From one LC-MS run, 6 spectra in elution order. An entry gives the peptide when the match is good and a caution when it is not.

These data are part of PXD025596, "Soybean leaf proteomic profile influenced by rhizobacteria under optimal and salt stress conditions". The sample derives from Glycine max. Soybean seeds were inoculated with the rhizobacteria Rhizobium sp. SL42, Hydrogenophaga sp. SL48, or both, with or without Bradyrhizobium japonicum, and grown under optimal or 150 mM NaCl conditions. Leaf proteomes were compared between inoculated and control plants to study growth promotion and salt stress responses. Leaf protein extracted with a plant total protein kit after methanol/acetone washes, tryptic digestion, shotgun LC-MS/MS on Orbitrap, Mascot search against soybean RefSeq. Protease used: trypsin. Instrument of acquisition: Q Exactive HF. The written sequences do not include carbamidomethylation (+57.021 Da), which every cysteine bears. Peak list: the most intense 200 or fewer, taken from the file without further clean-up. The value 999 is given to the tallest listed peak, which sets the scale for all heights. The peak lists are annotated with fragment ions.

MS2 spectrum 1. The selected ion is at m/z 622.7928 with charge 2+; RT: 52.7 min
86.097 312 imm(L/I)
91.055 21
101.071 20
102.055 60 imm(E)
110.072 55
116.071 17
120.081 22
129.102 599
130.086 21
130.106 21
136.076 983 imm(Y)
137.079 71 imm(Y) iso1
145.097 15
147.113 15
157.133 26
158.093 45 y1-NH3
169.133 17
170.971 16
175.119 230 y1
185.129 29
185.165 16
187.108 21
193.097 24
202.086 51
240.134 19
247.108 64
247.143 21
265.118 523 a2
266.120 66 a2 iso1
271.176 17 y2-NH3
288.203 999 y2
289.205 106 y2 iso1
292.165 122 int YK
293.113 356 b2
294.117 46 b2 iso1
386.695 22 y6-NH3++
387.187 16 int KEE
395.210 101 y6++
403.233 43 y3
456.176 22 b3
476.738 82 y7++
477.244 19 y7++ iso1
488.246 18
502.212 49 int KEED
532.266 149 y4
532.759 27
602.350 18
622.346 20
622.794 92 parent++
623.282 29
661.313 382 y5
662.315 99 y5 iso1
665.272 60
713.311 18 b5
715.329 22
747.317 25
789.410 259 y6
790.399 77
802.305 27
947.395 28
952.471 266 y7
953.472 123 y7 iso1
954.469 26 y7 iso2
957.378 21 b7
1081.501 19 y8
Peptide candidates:
  YEYKEEDLR	near certain, 99%
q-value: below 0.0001; Residues the ladder does not order: none

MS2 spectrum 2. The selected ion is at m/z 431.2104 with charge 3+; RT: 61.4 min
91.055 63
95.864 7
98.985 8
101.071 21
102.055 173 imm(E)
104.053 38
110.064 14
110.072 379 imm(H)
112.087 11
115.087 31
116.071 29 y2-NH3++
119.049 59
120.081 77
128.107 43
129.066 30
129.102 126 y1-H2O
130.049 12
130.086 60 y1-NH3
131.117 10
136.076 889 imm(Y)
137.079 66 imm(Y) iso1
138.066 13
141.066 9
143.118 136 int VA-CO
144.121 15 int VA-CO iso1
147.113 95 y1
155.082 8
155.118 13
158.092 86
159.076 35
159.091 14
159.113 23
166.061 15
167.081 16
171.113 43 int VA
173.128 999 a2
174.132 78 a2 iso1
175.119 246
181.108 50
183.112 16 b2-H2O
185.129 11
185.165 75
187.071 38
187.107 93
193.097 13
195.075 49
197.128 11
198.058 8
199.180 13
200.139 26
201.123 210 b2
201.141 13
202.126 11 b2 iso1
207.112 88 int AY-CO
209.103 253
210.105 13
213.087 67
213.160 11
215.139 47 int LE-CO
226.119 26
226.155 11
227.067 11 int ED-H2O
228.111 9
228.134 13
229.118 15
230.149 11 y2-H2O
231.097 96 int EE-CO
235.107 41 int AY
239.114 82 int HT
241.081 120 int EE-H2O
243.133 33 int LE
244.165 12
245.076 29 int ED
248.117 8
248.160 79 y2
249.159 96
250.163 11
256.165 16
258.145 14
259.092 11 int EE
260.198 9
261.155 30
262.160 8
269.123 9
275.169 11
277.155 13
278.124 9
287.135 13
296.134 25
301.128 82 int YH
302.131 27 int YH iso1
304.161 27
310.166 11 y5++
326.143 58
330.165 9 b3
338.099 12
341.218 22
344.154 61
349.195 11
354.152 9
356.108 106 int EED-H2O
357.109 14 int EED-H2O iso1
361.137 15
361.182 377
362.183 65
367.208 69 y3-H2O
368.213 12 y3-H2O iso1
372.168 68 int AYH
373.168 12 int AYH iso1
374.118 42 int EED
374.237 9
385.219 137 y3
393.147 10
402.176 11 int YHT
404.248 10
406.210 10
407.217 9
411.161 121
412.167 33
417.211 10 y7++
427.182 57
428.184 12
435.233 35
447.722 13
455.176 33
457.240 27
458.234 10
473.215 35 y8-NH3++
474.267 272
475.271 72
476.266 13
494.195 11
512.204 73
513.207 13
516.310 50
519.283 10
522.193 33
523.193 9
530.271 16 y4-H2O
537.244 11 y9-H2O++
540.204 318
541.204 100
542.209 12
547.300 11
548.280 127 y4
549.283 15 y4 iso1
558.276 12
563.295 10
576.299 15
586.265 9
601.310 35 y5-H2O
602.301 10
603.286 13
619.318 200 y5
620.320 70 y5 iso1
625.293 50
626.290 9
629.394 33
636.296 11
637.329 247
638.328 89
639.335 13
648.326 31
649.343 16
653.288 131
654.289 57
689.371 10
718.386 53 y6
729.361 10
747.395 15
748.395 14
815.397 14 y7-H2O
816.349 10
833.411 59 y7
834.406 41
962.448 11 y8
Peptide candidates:
  SLEEDVAYHTK	near certain, 99%
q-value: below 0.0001; Residues the ladder does not order: S1-L2

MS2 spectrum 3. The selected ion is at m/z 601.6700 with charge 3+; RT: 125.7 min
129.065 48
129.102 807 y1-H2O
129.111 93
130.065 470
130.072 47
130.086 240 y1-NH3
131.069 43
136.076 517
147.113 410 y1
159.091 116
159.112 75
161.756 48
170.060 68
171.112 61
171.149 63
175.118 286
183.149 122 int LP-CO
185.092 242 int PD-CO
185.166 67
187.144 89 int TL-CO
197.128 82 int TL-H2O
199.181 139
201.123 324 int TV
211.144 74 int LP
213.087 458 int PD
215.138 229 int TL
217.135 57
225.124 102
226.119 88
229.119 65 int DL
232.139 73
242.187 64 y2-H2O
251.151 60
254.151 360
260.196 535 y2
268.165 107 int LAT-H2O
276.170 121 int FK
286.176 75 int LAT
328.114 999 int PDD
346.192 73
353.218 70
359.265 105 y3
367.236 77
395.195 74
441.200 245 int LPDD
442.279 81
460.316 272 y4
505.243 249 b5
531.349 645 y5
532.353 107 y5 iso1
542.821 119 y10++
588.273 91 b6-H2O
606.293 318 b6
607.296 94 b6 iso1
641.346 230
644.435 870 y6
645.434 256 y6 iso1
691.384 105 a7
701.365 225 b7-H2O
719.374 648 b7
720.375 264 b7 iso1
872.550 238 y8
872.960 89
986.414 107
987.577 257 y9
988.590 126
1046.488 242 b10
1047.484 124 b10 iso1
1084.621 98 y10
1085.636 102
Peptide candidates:
  GGFKDTLPDDLLATVLK	near certain, 99%
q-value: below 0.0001; Residues the ladder does not order: G1-D5

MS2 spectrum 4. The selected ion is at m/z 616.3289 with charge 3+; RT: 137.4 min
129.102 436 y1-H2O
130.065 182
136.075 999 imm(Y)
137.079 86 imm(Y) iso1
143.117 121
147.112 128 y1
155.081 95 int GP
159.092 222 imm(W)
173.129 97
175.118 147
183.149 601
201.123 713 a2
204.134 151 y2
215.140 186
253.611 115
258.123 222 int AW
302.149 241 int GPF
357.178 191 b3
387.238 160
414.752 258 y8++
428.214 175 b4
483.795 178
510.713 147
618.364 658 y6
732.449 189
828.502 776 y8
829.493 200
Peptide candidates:
  DIQAWEYIPLGPFLGK	very likely, 90%
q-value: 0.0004; Residues the ladder does not order: D1-Q3, W5-I8, P9-L10, G11-L14

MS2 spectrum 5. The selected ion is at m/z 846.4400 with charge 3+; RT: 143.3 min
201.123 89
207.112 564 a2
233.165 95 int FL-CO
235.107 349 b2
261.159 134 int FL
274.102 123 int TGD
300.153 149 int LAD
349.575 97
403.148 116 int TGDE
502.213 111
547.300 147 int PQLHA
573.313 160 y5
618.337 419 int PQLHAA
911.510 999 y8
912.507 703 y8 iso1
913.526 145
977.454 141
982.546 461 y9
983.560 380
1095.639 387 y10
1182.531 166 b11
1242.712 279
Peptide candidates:
  YATGDEVFLADIFLAPQLHAAFK	very likely, 90%
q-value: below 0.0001; Residues the ladder does not order: Y1-A2, T3-D11, I12-F13, P16-L18, H19-K23

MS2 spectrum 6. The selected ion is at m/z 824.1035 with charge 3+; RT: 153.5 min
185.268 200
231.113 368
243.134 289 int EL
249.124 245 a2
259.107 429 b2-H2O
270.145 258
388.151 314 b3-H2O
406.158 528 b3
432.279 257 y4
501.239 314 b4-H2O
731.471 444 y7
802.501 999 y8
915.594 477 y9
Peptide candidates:
  EFELVYNSLTETELAVVTSVVK	toss-up, 60%